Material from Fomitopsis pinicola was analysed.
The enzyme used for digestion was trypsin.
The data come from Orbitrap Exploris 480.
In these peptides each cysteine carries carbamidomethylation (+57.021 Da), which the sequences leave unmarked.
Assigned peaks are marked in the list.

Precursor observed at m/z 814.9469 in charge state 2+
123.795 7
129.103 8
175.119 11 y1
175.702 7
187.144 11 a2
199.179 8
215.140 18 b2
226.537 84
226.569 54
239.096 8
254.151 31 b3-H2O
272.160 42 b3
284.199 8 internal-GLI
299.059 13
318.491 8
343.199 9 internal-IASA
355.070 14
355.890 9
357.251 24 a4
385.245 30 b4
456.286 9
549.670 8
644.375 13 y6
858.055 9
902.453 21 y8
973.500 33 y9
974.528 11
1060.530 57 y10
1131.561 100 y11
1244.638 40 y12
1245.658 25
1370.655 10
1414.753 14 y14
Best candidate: ITGLIASAEEEGGIIR
Match confidence: near certain, 99%
Other contenders: nothing close
Precursor mass error: +0.7 ppm | Intensity explained: 61% | Bonds covered: 9 of 15 | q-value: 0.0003 | Observed mass: 1627.879 Da